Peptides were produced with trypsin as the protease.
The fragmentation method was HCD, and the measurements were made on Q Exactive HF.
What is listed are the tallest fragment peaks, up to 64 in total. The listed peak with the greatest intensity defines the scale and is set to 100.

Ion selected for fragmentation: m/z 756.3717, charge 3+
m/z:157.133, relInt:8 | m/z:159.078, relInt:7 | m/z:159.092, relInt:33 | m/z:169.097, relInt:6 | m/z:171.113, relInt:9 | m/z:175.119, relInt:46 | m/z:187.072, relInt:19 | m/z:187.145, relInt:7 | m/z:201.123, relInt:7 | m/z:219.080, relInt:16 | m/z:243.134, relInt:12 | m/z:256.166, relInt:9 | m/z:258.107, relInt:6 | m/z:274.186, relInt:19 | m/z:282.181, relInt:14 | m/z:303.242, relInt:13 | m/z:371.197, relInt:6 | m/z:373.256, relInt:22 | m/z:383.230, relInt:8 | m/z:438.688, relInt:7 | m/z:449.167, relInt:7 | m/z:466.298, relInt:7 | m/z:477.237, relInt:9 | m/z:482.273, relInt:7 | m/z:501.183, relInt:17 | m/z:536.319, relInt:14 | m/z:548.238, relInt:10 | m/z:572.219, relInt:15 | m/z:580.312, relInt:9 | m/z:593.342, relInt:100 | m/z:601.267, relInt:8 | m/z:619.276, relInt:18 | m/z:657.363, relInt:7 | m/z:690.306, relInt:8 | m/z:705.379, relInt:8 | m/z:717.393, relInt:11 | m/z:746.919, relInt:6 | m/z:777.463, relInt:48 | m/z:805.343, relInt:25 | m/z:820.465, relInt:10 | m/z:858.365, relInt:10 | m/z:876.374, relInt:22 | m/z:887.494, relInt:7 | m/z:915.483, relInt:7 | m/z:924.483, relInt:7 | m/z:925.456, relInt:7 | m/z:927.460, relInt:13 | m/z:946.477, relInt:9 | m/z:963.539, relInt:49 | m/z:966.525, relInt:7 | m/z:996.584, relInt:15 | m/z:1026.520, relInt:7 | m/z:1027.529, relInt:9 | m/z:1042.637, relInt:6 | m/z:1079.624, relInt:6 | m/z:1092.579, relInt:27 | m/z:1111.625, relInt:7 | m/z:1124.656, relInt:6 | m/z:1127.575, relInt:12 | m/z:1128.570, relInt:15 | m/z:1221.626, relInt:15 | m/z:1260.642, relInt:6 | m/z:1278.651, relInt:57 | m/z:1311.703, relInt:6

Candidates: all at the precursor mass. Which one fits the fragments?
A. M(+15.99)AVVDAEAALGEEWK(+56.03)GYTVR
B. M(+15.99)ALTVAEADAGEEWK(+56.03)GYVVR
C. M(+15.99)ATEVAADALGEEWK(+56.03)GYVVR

Choice C, M(+15.99)ATEVAADALGEEWK(+56.03)GYVVR. The number of matched b and y ions is 3 for A, 12 for B and 18 for C.

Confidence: probable
Marked peaks: 159.078 = int(AD-CO) | 159.092 = imm(W) | 171.113 = int(VA) | 175.119 = y1 | 187.072 = int(AD) | 219.080 = b2 | 258.107 = int(AAD) | 274.186 = y2 | 373.256 = y3 | 449.167 = b4 | 482.273 = y7 2+ | 536.319 = y4 | 548.238 = b5 | 593.342 = y5 | 601.267 = b6-H2O | 619.276 = b6 | 690.306 = b7 | 777.463 = y6 | 805.343 = b8 | 858.365 = b9-H2O | 876.374 = b9 | 925.456 = b10-CH4SO | 963.539 = y7 | 1092.579 = y8 | 1221.626 = y9 | 1260.642 = y10-H2O | 1278.651 = y10